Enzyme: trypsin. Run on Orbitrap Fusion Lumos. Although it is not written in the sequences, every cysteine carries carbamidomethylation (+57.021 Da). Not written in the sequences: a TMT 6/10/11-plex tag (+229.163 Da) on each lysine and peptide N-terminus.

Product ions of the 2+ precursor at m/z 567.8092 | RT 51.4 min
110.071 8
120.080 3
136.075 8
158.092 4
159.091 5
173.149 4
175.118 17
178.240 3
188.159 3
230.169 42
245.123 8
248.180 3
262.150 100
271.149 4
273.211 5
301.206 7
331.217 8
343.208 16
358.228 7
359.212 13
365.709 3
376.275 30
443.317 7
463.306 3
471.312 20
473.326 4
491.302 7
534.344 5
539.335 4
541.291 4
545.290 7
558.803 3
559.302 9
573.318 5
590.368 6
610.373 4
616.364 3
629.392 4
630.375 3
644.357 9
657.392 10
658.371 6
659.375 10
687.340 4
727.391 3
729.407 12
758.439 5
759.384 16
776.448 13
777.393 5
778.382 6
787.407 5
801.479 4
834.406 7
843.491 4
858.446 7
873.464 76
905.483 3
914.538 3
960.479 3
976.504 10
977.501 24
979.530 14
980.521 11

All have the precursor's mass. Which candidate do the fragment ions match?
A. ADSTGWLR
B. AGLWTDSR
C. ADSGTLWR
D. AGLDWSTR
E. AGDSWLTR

B, that is, AGLWTDSR. Ion types: b and y; matched: 3 for A, 10 for B, 3 for C, 6 for D and 5 for E.

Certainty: confident
Annotated peaks: y2 at 262.150, b6 at 873.464, whole tag at 230.169, b3 at 471.312, y1 at 175.118, b4 at 657.392, y2-NH3 at 245.123, y7 at 834.406, b2 at 358.228, a3 at 443.317, b1 at 301.206, b5 at 758.439, a1 at 273.211, y6 at 777.393, immonium W at 159.091, a4 at 629.392, y1-NH3 at 158.092, precursor-H2O++ at 558.803